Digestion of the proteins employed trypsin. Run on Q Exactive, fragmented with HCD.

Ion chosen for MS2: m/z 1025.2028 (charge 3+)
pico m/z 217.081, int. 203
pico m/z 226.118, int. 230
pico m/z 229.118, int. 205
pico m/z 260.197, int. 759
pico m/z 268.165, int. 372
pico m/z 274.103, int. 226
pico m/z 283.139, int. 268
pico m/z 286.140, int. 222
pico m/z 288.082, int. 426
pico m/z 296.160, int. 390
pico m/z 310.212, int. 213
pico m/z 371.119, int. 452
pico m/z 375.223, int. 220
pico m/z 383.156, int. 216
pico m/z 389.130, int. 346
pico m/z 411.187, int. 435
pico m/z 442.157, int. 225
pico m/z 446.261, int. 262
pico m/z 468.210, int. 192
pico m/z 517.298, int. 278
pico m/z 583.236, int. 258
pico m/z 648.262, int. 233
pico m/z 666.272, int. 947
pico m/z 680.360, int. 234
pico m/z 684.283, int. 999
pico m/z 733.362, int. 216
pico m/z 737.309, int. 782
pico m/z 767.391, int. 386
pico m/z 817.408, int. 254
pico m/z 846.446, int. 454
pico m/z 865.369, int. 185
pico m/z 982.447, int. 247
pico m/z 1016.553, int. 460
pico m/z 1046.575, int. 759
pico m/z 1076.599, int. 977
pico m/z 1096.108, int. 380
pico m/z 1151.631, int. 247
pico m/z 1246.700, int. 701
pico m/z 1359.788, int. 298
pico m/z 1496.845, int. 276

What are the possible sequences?
(pyro)-QAIDGDTAQVGPQIAEHLGLPVISYAADIK, probability 99%

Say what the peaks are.
int. DT (217.081) | int. PQ (226.118) | int. ID (229.118) | y2 (260.197) | a3 (268.165) | int. GDT (274.103) | int. GPQ (283.139) | int. IDG (286.140) | int. DGD (288.082) | b3 (296.160) | int. LPV (310.212) | y3 (375.223) | int. DGDT (389.130) | b4 (411.187) | y4 (446.261) | b5 (468.210) | y5 (517.298) | b6 (583.236) | b7-H2O (666.272) | y6 (680.360) | b7 (684.283) | b8-H2O (737.309) | y7 (767.391) | b9-H2O (865.369) | b10 (982.447) | y20++ (1046.575) | y10 (1076.599) | y21++ (1096.108) | y22-NH3++ (1151.631) | y12 (1246.700) | y13 (1359.788) | y14 (1496.845)

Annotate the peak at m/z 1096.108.
The peak at m/z 1096.108 is y21++: the last 21 residues (VGPQIAEHLGLPVISYAADIK), charge 2+.